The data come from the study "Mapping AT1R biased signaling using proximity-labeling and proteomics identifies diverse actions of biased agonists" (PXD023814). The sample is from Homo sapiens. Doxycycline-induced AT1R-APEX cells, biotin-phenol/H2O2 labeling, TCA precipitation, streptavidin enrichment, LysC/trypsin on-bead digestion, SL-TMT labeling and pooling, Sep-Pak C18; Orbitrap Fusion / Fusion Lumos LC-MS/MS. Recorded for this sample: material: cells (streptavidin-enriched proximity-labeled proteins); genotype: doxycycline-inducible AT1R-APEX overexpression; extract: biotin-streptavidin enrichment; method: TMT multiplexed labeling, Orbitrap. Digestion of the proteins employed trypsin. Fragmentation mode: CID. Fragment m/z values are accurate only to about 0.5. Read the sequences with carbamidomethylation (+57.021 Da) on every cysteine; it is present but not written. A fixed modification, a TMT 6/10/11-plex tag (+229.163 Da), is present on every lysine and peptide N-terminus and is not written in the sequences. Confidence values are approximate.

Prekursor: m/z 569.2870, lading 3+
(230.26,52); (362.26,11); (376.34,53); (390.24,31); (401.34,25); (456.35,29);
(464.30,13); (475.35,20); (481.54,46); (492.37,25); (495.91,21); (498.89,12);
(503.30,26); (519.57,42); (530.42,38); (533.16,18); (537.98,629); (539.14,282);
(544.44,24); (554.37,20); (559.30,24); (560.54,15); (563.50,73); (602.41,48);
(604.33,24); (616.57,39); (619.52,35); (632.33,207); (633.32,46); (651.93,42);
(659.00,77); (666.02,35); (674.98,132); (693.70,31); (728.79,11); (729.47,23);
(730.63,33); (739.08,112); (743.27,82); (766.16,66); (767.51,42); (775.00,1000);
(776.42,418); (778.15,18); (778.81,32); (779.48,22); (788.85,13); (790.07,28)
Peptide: not identified
Precursor neutral mass: 1704.839 Da